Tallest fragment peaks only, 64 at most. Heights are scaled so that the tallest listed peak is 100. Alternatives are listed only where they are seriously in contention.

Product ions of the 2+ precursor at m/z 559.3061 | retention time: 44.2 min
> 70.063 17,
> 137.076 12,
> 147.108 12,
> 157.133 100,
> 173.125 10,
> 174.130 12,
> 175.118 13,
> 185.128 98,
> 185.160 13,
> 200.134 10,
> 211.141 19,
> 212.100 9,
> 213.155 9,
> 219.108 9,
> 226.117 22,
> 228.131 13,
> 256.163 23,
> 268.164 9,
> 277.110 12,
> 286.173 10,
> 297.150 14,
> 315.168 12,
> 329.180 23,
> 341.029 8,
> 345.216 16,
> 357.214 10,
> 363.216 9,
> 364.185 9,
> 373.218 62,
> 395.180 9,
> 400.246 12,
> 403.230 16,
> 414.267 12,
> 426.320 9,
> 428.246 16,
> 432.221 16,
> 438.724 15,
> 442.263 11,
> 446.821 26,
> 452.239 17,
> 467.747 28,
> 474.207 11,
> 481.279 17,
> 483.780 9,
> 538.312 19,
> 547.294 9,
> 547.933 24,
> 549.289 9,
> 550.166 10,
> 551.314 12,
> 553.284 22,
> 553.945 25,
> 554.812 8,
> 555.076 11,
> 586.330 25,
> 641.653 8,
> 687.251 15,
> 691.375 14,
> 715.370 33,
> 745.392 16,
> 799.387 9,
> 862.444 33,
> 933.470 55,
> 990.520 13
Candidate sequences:
  ALAFENVPTR 0.99
Elemental formula: C50H80N14O15 | Intensity explained: 41% | Bond coverage: 6 of 9 | Measured neutral mass: 1116.598 Da | Residues the ladder does not order: A1-L2, N6-V7, P8-T9
Explained peaks:
157.133 a2
185.128 b2
373.218 y3
933.470 y8
715.370 y6
862.444 y7
586.330 y5
256.163 b3
70.063 P immonium
403.230 b4
745.392 b7
175.118 y1

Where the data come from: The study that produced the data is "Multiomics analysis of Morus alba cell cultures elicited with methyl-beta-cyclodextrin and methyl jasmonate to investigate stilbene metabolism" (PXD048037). Sample organism: Morus alba. Morus alba cell suspension cultures were elicited with methyl-beta-cyclodextrin plus methyl jasmonate to study stilbene biosynthesis. Elicited and control cultures were sampled over a time course, and label-free proteomics was run at 24, 48 and 72 hours alongside RNA-seq used to reannotate the genome. Conditions of this sample: material: suspension culture cells; extract: total protein, phenol extraction, tryptic digest. Protein digestion was performed with trypsin. The instrument was 6550 iFunnel Q-TOF LC/MS, and the fragmentation method was CID.